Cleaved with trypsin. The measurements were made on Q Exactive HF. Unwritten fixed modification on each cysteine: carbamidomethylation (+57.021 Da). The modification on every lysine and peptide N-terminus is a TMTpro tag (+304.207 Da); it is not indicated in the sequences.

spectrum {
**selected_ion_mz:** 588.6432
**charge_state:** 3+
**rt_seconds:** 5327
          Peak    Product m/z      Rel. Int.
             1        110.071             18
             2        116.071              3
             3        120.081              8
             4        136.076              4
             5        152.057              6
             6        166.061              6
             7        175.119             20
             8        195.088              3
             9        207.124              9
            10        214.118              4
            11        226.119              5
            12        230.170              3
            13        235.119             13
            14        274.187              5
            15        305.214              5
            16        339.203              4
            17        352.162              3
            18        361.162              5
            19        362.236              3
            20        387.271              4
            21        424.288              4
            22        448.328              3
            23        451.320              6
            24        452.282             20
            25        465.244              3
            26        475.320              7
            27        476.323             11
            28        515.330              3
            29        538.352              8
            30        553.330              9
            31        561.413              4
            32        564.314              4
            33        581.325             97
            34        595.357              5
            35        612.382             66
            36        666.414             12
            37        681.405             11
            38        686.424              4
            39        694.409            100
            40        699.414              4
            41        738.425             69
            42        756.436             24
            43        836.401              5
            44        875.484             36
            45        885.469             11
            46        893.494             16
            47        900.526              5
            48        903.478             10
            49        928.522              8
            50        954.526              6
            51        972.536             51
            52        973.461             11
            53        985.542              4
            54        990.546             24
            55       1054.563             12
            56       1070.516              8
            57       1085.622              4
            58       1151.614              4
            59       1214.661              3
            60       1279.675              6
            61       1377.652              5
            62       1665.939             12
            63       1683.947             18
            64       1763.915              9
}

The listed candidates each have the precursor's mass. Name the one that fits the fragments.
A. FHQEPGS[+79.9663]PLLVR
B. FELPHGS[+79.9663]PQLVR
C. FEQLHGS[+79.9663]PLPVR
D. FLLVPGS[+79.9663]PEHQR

Answer B: FELPHGS[+79.9663]PQLVR. Counting the matched b and y ions gives 5 for A, 14 for B, 4 for C and 2 for D.

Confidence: near certain, 99%
Matched peaks:
y1 +R	175.119
y2 +V	274.187
y3 +L	387.271
y4 +Q	515.330
y5 +P	612.382
y7 +GS[+79.9663]	836.401
y8 +H	973.461
y9 +P	1070.516
b1 +F	452.282
b2 +E	581.325
b3 +L	694.409
b5 +PH	928.522
b6 +G	985.542
b9 +S[+79.9663]PQ	1377.652
y5-NH3	595.357
y6-H3PO4	681.405
y7-H3PO4	738.425
y8-H3PO4	875.484
y9-H3PO4	972.536
y10-H3PO4	1085.622
y11-H3PO4	1214.661
b7-H3PO4	1054.563
b8-H3PO4	1151.614
b9-H3PO4	1279.675
a1	424.288
a2	553.330
a3	666.414
a5	900.526
p	1763.915
HG internal	195.088
PH-CO internal	207.124
PQ internal	226.119
PH internal	235.119
PQL internal	339.203
imm H	110.071
imm F	120.081
intact tag	305.214